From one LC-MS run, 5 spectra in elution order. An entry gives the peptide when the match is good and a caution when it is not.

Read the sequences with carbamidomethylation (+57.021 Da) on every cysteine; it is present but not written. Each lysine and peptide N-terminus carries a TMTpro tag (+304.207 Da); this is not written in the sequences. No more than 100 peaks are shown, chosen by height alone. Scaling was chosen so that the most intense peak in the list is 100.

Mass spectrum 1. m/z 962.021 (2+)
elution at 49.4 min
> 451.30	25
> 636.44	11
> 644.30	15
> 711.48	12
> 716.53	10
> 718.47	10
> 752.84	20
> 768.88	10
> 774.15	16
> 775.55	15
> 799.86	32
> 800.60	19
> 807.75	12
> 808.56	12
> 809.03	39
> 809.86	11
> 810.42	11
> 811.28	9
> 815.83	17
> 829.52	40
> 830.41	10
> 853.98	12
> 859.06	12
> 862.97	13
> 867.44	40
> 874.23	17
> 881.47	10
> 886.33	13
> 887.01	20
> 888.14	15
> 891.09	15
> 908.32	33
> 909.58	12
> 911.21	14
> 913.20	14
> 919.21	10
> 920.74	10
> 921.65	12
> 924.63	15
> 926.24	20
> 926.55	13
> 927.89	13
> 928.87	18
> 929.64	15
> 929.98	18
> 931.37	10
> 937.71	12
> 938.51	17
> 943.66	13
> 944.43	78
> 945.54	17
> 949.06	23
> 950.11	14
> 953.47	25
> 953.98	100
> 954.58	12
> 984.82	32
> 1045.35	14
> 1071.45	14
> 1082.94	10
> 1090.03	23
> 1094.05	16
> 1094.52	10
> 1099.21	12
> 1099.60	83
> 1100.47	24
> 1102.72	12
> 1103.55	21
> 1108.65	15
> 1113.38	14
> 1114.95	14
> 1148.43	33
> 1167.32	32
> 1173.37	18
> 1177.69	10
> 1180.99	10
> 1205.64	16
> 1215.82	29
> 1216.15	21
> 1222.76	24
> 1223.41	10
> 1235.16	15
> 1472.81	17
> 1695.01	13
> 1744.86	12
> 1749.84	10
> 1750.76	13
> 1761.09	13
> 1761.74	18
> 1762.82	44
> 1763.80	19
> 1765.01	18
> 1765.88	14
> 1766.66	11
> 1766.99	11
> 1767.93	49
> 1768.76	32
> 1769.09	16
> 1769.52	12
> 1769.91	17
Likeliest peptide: PNQGQWSGQNAK - favoured
Explained peaks: y1 at 451.30, y3 at 636.44, b3 at 644.30, b5 at 829.52, b5 isotope at 830.41, y6 at 908.32, precursor-NH3++ at 953.98, y7 at 1094.52, b7 at 1102.72, y8-NH3 at 1205.64, y8 at 1222.76, b11 at 1472.81

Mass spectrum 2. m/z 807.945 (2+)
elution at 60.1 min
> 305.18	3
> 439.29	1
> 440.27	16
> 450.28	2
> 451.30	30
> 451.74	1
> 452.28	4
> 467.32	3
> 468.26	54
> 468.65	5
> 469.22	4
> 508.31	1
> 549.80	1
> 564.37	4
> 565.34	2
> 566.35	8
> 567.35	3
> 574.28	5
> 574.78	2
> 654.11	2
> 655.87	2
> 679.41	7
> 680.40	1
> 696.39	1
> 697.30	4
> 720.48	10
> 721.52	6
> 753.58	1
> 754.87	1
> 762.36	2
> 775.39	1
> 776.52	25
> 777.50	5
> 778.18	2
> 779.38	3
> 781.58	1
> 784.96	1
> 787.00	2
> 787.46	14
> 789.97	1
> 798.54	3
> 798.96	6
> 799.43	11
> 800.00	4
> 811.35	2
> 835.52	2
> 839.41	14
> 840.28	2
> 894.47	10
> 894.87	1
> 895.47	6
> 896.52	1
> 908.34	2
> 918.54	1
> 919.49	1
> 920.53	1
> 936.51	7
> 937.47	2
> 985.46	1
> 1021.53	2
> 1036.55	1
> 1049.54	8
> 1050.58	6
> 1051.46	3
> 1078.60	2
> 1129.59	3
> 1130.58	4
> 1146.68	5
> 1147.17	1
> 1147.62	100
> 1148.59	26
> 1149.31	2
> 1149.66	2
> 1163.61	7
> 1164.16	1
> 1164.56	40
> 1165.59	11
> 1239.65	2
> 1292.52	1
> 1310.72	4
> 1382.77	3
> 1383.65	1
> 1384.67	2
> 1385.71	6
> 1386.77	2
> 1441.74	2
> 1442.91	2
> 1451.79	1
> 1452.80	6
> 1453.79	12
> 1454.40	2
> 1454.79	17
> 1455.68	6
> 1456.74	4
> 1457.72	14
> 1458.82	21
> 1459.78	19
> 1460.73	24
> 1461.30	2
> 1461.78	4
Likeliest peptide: YPNCPLDK - secure
Explained peaks: a1 at 440.27, y1 at 451.30, b1 at 468.26, y2 at 566.35, y2 isotope at 567.35, y7++ at 574.28, y4 at 776.52, y4 isotope at 777.50, precursor-H2O++ at 798.96, b4 at 839.41, b4 isotope at 840.28, b6 at 1049.54, y7-H2O at 1129.59, y7-NH3 at 1130.58, b7-H2O at 1146.68, y7 at 1147.62, y7 isotope at 1148.59, b7 at 1164.56, b7 isotope at 1165.59

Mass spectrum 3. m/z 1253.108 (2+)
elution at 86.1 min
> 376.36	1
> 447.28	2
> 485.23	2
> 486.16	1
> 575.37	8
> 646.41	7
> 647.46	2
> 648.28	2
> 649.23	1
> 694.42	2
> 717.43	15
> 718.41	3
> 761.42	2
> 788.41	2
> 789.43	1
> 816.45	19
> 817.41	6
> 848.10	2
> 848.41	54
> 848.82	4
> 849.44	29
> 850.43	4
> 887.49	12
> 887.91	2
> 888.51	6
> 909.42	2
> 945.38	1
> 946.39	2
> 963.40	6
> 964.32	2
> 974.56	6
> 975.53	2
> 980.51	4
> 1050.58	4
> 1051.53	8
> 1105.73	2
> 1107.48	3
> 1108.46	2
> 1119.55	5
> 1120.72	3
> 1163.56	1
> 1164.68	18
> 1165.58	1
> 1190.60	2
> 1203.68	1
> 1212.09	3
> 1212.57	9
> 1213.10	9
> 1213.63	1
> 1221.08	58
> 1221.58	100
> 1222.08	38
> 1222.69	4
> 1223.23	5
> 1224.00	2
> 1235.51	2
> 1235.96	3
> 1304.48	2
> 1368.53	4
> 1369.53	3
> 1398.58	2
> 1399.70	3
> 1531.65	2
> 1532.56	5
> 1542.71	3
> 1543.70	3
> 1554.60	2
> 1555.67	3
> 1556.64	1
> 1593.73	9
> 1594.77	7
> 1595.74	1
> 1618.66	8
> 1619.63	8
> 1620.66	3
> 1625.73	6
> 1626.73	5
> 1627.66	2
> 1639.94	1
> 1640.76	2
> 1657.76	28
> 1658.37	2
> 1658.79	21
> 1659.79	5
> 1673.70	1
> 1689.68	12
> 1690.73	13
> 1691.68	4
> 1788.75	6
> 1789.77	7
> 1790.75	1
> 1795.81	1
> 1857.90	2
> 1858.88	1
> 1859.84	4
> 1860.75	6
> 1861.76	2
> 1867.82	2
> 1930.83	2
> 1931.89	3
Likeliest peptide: AAQAAVASYNM(ox)GSN(deam)SLYYFR - secure
Explained peaks: b2 at 447.28, y3 at 485.23, b3 at 575.37, b4 at 646.41, b4 isotope at 647.46, y4 at 648.28, b5 at 717.43, b5 isotope at 718.41, y5 at 761.42, a6 at 788.41, b6 at 816.45, b6 isotope at 817.41, y6 at 848.41, b7 at 887.49, y7 at 963.40, y7 isotope at 964.32, b8 at 974.56, b8 isotope at 975.53, y8 at 1050.58, y9 at 1107.48, y9 isotope at 1108.46, b9-H2O at 1119.55, y11 at 1368.53, y11 isotope at 1369.53, b11 at 1398.58, y12 at 1531.65, b13 at 1542.71, b13 isotope at 1543.70, y13 at 1618.66, y13 isotope at 1619.63, b14-NH3 at 1640.76, b14 at 1657.76, y14 at 1689.68, y14 isotope at 1690.73, y15 at 1788.75, y15 isotope at 1789.77, b16 at 1857.90, b16 isotope at 1858.88, y16 at 1859.84, y17 at 1930.83, y17 isotope at 1931.89

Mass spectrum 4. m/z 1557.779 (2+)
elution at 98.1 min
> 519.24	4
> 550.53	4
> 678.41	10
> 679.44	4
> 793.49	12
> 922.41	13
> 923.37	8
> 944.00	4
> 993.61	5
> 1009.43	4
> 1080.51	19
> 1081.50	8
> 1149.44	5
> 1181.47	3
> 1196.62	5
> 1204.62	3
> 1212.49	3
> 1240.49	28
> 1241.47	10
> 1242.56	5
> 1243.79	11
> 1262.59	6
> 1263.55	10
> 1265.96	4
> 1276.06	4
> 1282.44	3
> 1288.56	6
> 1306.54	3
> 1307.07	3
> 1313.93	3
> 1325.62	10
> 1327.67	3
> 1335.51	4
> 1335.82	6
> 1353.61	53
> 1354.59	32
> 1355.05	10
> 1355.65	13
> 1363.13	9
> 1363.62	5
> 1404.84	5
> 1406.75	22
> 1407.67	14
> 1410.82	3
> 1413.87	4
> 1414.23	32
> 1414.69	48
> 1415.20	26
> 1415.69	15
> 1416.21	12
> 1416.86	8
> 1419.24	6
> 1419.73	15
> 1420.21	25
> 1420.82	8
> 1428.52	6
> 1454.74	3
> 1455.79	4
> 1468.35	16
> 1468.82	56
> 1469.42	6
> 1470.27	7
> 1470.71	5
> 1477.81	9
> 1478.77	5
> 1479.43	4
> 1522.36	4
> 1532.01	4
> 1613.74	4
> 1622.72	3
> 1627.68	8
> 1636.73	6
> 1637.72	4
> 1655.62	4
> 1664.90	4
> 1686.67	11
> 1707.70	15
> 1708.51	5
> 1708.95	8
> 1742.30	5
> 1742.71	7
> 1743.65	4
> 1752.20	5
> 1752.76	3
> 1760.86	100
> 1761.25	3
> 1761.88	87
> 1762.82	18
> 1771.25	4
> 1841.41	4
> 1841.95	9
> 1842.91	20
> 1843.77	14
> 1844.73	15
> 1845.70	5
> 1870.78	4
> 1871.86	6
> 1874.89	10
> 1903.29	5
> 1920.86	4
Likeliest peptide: SGAGTEDSACIPWAYYSTVDQVK isolated at M+1 - secure
Explained peaks: y3 or b5 at 678.41, y4 at 793.49, b7 at 922.41, b7 isotope at 923.37, y6 at 993.61, b8 at 1009.43, b9 or y7 at 1080.51, a10 at 1212.49, b10 at 1240.49, b10 isotope at 1241.47, y8 at 1243.79, a11 at 1325.62, b11-H2O at 1335.51, b11 at 1353.61, b11 isotope at 1354.59, y9 at 1406.75, y9 isotope at 1407.67, y10 at 1477.81, y10 isotope at 1478.77, b13 at 1636.73, b13 isotope at 1637.72, b14 at 1707.70, b14 isotope at 1708.51, y12 at 1760.86, b15 at 1870.78, b15 isotope at 1871.86

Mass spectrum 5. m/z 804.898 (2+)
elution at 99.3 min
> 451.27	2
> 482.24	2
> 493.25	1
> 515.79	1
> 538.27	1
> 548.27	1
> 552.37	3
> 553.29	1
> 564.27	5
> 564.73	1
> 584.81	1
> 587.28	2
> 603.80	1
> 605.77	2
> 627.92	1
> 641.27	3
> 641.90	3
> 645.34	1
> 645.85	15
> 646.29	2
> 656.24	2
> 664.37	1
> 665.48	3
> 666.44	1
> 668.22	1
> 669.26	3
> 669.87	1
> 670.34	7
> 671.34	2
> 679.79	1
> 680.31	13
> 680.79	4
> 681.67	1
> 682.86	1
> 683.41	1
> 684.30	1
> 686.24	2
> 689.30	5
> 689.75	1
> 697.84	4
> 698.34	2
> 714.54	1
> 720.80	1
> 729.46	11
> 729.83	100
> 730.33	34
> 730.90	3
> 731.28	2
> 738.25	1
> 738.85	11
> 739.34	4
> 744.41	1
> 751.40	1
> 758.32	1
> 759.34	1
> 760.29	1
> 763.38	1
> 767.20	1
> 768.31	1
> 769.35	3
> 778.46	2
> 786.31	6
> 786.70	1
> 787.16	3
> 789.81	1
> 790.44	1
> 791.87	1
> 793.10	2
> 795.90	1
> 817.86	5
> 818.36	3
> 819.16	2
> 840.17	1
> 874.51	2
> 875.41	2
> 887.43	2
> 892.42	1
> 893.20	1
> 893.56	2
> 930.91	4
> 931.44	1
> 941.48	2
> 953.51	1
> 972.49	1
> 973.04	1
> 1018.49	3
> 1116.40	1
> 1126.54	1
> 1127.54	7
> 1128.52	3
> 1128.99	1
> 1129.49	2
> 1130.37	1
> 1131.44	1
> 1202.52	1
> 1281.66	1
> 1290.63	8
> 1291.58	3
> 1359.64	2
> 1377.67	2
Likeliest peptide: STYLGDWYSVN - probable
Explained peaks: y4 at 482.24, b4 at 769.35, b6 at 941.48, b7 at 1127.54, b7 isotope at 1128.52, b8 at 1290.63, b8 isotope at 1291.58, b9-H2O at 1359.64, b9 at 1377.67

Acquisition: The sample derives from Macaca mulatta. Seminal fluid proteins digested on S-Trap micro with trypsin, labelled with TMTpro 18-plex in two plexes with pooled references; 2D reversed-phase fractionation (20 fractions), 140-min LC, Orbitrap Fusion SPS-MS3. Conditions of this sample: run type: fraction series; material: seminal fluid; mixed conditions: pre-THC, moderate THC, heavy THC and post-discontinuation samples plus pooled reference. Protease: trypsin. Run on Orbitrap Fusion. Fragment tolerance: 0.5 m/z.